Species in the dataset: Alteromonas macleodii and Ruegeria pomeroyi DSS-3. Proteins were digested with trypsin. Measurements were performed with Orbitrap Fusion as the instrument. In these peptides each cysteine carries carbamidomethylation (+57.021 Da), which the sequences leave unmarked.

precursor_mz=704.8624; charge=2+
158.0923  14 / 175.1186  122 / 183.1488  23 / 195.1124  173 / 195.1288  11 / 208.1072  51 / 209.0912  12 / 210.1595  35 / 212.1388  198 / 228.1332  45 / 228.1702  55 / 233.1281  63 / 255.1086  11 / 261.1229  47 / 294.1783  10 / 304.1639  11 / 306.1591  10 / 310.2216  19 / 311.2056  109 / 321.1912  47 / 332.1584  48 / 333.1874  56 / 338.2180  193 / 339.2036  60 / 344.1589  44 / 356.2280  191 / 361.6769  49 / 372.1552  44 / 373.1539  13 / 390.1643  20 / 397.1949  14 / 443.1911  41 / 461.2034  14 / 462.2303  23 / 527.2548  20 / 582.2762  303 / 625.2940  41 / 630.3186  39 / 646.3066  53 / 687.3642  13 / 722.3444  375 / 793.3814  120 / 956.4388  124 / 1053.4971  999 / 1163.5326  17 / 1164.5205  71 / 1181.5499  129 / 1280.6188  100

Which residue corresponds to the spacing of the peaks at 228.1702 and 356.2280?
Between the peaks lies a gap of 128.0578, matching glutamine (Q), for which the residue mass is 128.0586.

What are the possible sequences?
  KVQPYAPYEASR, probability 0.99

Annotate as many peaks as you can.
158.0923: y1-17 | 175.1186: y1 | 210.1595: b2-18 | 228.1332: int. VQ | 228.1702: b2 | 233.1281: int. PY-28 | 261.1229: int. PY | 332.1584: int. PYA | 333.1874: y3 | 338.2180: b3-18 | 339.2036: b3-17 | 356.2280: b3 | 361.6769: y6^2+ | 372.1552: int. PYE-18 | 390.1643: int. PYE | 397.1949: y7^2+ | 461.2034: int. APYE | 462.2303: y4 | 527.2548: y9^2+ | 582.2762: y10-18^2+ | 625.2940: y5 | 722.3444: y6 | 793.3814: y7 | 956.4388: y8 | 1053.4971: y9 | 1164.5205: y10-17 | 1181.5499: y10 | 1280.6188: y11

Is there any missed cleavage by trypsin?
The count is 1, after K1.

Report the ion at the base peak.
That's y9 at m/z 1053.4971, in other words the last 9 residues (PYAPYEASR), charge 1+.